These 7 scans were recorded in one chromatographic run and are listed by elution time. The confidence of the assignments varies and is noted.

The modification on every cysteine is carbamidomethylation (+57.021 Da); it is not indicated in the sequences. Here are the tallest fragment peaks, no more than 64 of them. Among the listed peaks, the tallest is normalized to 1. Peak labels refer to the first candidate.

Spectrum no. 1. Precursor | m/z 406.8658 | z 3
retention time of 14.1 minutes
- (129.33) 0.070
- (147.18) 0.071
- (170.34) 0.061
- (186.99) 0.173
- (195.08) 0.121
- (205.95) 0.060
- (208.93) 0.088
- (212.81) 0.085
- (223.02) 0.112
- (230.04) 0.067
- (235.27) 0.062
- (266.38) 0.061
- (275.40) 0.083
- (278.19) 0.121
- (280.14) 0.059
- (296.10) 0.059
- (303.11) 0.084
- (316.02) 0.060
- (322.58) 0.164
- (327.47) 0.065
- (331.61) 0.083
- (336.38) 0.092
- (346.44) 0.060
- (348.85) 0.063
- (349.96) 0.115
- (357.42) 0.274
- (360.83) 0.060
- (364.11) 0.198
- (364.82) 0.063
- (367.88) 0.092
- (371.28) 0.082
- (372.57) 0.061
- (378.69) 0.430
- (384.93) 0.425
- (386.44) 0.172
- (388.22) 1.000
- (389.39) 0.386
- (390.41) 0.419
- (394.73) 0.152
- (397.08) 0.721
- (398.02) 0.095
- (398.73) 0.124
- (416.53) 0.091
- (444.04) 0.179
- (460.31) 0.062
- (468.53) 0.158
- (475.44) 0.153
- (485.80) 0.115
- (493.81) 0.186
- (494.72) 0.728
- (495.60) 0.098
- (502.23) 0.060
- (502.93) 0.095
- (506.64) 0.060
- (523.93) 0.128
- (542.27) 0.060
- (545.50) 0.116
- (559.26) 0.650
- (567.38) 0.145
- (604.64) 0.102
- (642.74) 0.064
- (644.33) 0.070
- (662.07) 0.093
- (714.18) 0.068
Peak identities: y5 559.26, y5(2+) 280.14, y7(2+) +VL 386.44, y8(2+) +D 444.04, y9(2+) +C 523.93, b7(2+) 388.22, b9(2+) +VI 494.72
Proposed sequence: DGCDVLDVIGR
Conf.: long shot, 30%
Measured neutral mass: 1217.576 Da

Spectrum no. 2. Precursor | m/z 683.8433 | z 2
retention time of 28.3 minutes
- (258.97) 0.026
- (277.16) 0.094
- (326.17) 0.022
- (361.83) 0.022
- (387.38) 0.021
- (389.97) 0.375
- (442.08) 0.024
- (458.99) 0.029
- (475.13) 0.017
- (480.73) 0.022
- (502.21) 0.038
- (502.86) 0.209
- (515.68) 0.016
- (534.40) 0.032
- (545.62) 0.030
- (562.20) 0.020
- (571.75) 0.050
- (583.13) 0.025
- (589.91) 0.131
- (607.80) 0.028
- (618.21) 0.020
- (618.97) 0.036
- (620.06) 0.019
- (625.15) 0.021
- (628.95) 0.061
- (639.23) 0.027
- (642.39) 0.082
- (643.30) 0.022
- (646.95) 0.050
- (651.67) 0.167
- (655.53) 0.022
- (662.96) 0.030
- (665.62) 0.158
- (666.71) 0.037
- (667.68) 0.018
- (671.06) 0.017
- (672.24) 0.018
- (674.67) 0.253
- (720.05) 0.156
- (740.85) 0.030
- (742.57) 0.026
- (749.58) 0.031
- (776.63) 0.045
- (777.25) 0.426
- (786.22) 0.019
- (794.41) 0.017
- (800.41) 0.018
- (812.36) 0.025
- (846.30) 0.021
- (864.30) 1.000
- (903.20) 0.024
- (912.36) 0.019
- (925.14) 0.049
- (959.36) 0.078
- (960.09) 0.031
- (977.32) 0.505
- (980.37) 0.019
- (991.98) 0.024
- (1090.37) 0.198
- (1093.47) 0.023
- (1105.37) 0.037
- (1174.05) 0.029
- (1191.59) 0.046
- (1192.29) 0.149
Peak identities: y5 662.96, y6 +G 720.05, y7 +G 777.25, y8 +S 864.30, y9 +L 977.32, y10 +L 1090.37, y10(2+) 545.62, b2 +M[Oxidation]E 277.16, b3 +L 389.97, b4 +L 502.86, b5 +S 589.91, b6 +G 646.95, b10 1093.47, b11 +V 1192.29, y8-H2O 846.30, y9-H2O 959.36, b2-H2O 258.97, b6-H2O 628.95, a3 361.83, precursor-H2O(2+) 674.67
Proposed sequence: M[Oxidation]ELLSGGEM[Oxidation]LVR
Conf.: near certain, 99%
Monoisotopic mass: 1365.6632 Da | Precursor mass error: +6.5 ppm | Measured neutral mass: 1365.672 Da | Residues the ladder does not order: M1-E2, E8-L10

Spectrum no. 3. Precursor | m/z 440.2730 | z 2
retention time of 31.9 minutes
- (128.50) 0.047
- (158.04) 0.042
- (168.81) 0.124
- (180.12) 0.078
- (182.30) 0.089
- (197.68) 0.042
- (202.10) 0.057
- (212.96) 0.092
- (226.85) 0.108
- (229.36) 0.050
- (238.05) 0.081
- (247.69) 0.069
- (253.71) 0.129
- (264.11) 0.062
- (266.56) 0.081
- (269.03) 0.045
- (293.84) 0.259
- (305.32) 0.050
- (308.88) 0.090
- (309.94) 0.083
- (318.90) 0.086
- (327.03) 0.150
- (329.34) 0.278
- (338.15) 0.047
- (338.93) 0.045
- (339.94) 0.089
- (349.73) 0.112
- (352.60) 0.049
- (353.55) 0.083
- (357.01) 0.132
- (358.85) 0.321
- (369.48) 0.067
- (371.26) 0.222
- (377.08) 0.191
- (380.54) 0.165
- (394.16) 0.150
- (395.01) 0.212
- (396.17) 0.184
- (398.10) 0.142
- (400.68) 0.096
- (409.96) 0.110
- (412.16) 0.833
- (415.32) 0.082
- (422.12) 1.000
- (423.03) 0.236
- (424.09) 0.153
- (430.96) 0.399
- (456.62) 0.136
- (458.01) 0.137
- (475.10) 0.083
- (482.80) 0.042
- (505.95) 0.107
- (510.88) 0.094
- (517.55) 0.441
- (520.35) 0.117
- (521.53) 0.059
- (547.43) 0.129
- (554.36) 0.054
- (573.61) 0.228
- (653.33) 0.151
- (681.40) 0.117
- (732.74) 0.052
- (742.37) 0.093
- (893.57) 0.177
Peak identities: -
Proposed sequence: unknown
Measured neutral mass: 878.531 Da

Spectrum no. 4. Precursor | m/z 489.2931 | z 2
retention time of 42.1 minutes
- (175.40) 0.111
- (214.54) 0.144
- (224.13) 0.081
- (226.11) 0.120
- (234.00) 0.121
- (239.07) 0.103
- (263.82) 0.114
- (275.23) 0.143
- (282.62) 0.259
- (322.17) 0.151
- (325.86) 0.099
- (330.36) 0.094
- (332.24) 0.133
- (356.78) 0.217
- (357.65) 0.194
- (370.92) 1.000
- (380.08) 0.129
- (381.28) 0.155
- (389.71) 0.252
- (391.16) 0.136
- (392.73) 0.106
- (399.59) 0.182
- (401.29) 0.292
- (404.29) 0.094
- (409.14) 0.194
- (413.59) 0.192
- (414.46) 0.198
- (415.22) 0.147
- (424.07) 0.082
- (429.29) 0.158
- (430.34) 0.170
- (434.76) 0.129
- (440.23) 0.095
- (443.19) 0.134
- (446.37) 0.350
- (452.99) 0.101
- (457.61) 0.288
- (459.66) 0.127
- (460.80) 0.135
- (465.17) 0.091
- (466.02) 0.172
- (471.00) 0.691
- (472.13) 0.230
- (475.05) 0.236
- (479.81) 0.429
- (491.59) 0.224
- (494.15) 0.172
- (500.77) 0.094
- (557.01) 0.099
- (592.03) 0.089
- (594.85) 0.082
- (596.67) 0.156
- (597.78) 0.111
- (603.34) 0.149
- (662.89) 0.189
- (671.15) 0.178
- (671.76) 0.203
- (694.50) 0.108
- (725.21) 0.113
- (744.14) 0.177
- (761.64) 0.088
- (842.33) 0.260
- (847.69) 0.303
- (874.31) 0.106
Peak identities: y2 +SK 234.00, y4 +LM[Oxidation] 494.15, y8(2+) 460.80, b4 370.92, b7 +ILM[Oxidation] 744.14, b5-H2O 466.02, precursor-H2O(2+) 479.81
Proposed sequence: GLLSILM[Oxidation]SK
Conf.: near certain, 99%
Monoisotopic mass: 976.5627 Da | Precursor mass error: +9.1 ppm | Measured neutral mass: 976.572 Da | Residues the ladder does not order: L2-S4, L6-M7, S8-K9

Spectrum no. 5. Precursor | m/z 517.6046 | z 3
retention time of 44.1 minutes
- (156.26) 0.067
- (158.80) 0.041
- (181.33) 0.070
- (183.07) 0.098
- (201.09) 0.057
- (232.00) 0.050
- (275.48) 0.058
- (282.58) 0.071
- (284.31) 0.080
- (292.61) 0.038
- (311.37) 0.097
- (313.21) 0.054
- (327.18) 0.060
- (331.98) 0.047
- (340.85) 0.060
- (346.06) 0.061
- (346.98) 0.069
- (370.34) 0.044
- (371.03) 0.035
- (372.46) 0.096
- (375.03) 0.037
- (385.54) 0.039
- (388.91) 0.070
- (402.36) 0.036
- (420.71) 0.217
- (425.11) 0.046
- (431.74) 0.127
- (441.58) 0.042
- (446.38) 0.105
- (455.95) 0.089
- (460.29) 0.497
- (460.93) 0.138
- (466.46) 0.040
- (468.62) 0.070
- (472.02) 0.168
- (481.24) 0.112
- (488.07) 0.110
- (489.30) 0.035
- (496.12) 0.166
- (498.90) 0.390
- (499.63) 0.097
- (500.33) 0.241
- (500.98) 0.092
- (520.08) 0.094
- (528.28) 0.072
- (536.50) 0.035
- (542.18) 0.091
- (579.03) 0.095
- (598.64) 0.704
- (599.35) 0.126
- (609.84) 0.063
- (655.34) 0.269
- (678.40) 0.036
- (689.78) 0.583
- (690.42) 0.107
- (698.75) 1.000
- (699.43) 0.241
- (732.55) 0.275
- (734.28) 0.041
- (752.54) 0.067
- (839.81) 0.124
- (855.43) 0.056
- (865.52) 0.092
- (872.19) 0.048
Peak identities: y6(2+) 420.71, y8(2+) +ED 542.18, y9(2+) +L 598.64, y10(2+) +L 655.34, y11(2+) +S 698.75, y12(3+) +P 498.90
Proposed sequence: GPSLLEDFIM[Oxidation]REK
Conf.: likely, 70%
Measured neutral mass: 1549.792 Da

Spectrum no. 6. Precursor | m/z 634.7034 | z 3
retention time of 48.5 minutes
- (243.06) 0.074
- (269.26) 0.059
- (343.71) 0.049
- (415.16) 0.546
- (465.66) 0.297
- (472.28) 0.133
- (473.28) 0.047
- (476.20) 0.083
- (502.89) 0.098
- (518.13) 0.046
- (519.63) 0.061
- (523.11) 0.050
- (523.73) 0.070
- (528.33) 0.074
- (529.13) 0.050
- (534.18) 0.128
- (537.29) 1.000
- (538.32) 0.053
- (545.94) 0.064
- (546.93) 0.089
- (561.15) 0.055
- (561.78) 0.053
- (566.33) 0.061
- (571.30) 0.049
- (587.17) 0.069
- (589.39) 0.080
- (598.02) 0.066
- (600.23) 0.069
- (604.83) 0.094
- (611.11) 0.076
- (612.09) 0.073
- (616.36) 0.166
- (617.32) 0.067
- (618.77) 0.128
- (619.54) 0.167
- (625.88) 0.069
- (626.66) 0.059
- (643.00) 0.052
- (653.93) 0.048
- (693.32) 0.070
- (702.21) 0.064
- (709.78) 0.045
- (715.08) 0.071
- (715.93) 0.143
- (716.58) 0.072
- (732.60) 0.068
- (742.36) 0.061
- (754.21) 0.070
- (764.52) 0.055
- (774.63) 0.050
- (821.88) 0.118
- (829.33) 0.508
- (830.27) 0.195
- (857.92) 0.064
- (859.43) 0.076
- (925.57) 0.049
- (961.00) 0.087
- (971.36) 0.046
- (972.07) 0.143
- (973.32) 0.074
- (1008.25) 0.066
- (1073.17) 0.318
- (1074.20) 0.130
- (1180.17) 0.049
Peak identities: y4 472.28, y5 +F 619.54, y7 +PL 829.33, y7(2+) 415.16, y8(2+) +T 465.66, b2 +NK 243.06, b5 +ILF 616.36, b7 +EN 859.43, b9(2+) +LT 537.29, b12(2+) +PLF 715.93, b13(2+) +P 764.52, y14-NH3(2+) or y14-H2O(2+) 821.88, y4+i 473.28, b5+i 617.32, y7+i 830.27
Proposed sequence: NKILFENLTPLFPTVR
Conf.: near certain, 99%
Monoisotopic mass: 1901.0775 Da | Precursor mass error: +5.7 ppm | Measured neutral mass: 1901.088 Da | Residues the ladder does not order: N1-K2, I3-F5, E6-N7, P10-L11, T14-R16

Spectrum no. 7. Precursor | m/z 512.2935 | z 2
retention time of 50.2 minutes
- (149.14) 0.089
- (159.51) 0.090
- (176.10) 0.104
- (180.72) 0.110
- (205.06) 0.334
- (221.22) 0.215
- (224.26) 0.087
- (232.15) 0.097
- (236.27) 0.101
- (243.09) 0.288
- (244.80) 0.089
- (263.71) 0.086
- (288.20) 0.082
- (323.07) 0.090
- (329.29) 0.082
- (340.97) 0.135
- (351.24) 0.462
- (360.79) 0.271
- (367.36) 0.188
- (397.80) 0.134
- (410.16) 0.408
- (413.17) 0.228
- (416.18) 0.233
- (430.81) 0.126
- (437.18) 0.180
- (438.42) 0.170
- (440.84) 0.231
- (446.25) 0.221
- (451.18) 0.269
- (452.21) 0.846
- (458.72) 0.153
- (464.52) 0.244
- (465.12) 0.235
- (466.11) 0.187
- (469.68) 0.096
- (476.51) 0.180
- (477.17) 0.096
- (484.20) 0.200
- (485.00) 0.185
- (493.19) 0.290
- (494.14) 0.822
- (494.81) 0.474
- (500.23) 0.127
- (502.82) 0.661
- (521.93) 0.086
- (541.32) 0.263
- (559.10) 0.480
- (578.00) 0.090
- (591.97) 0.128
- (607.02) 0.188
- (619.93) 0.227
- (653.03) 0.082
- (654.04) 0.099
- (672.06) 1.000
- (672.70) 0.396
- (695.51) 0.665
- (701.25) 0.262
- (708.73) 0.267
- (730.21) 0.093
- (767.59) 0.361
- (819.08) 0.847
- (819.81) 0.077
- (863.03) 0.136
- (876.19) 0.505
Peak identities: -
Proposed sequence: unknown
Measured neutral mass: 1022.572 Da

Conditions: The protease used was trypsin. Measured on LTQ Orbitrap (CID). The fragment scans are low resolution (about ±0.5 m/z).